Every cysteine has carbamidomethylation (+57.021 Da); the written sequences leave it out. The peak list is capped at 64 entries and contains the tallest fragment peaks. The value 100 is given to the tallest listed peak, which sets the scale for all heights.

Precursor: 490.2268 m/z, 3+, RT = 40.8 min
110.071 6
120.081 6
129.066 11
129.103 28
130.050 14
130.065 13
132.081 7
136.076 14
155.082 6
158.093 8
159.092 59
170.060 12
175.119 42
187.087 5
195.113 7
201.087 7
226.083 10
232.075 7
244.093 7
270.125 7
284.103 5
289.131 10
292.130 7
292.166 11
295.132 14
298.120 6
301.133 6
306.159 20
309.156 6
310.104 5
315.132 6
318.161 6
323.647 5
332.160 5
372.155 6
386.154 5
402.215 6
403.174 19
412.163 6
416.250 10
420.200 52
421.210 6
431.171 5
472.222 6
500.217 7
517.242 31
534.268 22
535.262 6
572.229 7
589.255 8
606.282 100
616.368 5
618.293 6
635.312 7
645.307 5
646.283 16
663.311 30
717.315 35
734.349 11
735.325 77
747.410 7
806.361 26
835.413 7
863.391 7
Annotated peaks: y4 = 606.282 | y5 = 735.325 | Imm-W = 159.092 | y3 = 420.200 | y1 = 175.119 | b6-NH3 = 717.315 | b4-NH3 = 517.242 | b5 = 663.311 | y6 = 806.361 | b4 = 534.268 | y2 = 306.159 | y3-NH3 = 403.174 | b5-NH3 = 646.283 | Imm-Y = 136.076 | y4-NH3++ = 295.132 | b2 = 292.166 | b6 = 734.349 | internal NE-H2O = 226.083 | y2-NH3 = 289.131 | y1-NH3 = 158.093 | y9++ = 589.255 | internal YQ = 292.130 | a5 = 635.312 | internal EA = 201.087 | b7 = 863.391 | internal NE = 244.093 | b3-H2O = 402.215 | internal QNE = 372.155 | internal NEA = 315.132 | b5-NH3++ = 323.647 | b5++ = 332.160
Likeliest peptide: KYQNEAEWNMR, 99%
Modifications: none | Calculated mass: 1467.6565 Da | Backbone bonds with an ion: 8 of 10 | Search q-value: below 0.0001 | From protein: Cysteine protease (LOC101257785, A0A3Q7HEI9) | Taxon: Solanum lycopersicum | Residues the ladder does not order: K1-Y2, Q3-N4

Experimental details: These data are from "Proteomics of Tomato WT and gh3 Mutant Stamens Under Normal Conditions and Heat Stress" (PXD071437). The sample analysed here came from Solanum lycopersicum. Sample details: strain: Micro-Tom; material: stamens from 10 mm floral buds. Proteolytic enzyme: trypsin. MS used: Q Exactive.